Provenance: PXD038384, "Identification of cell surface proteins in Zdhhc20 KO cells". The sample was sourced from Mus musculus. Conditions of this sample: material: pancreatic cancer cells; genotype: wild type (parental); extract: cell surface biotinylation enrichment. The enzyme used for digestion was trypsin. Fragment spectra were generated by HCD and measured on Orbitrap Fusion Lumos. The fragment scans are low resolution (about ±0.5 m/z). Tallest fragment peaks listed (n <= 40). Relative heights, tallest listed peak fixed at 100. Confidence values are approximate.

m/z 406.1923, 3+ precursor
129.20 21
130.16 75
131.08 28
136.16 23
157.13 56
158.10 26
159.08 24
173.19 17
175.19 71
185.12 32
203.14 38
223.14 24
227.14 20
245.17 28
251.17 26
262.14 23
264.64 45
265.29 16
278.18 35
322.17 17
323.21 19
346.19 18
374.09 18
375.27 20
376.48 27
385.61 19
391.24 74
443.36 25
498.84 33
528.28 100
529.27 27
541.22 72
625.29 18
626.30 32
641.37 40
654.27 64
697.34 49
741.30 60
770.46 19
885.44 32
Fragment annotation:
  157.13 y1-H2O
  175.19 y1
  185.12 b2-H2O
  203.14 b2
  264.64 y4²⁺
  278.18 y2
  385.61 y6²⁺
  391.24 y3
  443.36 y7²⁺
  528.28 y4
  529.27 y4 iso1
  641.37 y5
  770.46 y6
  885.44 y7
First choice: TTEDELHICR (prob. 99%)
Calculated monoisotopic mass: 1215.5554 Da
Precursor mass error: -0.3 ppm
Share of listed intensity explained: 43%
Bond coverage: 8 of 9
Protein's organism: Mus musculus
Residues the ladder does not order: none